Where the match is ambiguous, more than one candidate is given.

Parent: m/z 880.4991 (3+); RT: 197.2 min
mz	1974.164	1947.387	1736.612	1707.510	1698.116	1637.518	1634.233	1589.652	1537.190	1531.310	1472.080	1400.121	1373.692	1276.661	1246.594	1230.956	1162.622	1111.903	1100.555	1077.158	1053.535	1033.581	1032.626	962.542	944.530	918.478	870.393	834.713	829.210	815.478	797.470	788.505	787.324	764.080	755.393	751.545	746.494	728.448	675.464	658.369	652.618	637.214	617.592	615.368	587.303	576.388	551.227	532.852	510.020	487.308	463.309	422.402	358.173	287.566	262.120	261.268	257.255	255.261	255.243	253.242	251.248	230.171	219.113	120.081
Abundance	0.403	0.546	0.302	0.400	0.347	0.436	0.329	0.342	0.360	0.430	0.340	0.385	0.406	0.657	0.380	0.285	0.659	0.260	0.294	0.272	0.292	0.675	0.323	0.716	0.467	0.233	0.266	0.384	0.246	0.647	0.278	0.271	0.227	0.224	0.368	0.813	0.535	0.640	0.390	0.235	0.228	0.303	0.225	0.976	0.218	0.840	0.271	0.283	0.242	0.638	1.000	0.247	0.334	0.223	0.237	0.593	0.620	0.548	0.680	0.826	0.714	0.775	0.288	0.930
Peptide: [Acetyl]-SK[TMT6plex]QLSFAENFALSGAAAVISK[TMT6plex] - confident
PTMs: acetylation on the N-terminus, a TMT 6/10/11-plex tag on K2 and a TMT 6/10/11-plex tag on K21; Elemental formula: C114[13C]8H197N27[15N]2O35; Calculated mass: 2638.4736 Da; Precursor mass error: +0.7 ppm; Share of listed intensity explained: 39%; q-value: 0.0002; Protein match: ADP/ATP translocase (MGAL_10B012675, A0A8B6GV47); Order not fixed by the main ion series: S1-K2, F10-L12, S13-A16, S20-K21
Fragment annotation: 463.309 y2, 576.388 y3, 675.464 y4, 746.494 y5, 1032.626 y9, 487.308 b2, 615.368 b3, 728.448 b4, 815.478 b5, 962.542 b6, 1033.581 b7, 1162.622 b8, 1276.661 b9, 797.470 b5-H2O, 944.530 b6-H2O, 120.081 imm. F, 230.171 intact tag

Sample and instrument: Taxonomy: Mytilus galloprovincialis. Recorded for this sample: material: oocytes; multiplexed conditions: seawater control, DMSO 1.5 M, ethylene glycol 1.5 M, each cryoprotectant with flash freezing or monitored slow freezing; fraction: 7. The proteins underwent trypsin digestion. Analysis was carried out on LTQ Orbitrap Elite.